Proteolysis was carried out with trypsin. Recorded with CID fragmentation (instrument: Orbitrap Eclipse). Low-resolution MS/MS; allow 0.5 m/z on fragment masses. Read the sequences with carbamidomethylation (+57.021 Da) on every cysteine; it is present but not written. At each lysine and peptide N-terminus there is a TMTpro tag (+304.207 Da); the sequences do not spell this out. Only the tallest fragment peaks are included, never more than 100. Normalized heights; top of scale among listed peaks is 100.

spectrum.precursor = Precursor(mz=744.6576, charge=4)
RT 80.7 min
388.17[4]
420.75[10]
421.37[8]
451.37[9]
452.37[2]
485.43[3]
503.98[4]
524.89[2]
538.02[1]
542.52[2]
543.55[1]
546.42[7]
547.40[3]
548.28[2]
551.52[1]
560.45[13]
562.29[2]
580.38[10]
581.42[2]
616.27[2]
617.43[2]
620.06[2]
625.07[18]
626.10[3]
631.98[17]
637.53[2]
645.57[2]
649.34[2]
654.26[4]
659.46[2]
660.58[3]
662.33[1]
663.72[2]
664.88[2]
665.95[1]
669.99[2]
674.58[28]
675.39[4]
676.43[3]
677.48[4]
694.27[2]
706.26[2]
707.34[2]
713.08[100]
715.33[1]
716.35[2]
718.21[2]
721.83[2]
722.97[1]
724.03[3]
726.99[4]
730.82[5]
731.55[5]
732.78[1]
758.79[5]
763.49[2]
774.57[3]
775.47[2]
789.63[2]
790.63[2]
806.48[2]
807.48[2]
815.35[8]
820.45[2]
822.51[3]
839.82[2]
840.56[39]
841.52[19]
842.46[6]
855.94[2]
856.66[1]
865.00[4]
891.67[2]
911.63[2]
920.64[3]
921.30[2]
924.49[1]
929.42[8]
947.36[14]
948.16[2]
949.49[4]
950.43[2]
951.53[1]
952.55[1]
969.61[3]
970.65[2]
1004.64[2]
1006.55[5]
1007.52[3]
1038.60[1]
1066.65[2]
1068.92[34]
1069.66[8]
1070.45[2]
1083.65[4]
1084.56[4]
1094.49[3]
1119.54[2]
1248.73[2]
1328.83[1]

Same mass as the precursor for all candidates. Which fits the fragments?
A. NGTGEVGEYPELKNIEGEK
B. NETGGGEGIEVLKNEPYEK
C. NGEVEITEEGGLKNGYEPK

B, peptide NETGGGEGIEVLKNEPYEK.

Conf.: 99%
Identified fragments: 451.37 y(1), 580.38 y(2), 840.56 y(4), 420.75 y(4) 2+, 969.61 y(5), 1083.65 y(6), 815.35 y(8) 2+, 929.42 y(10) 2+, 649.34 b(3), 763.49 b(5), 949.49 b(7), 1006.55 b(8), 1119.54 b(9), 560.45 b(9) 2+, 625.07 b(10) 2+, 674.58 b(11) 2+, 947.36 b(13) 2+, 1068.92 b(15) 2+, 822.51 y(4)-H2O, 452.37 y(1) 13C, 581.42 y(2) 13C, 841.52 y(4) 13C, 950.43 b(7) 13C, 970.65 y(5) 13C, 1007.52 b(8) 13C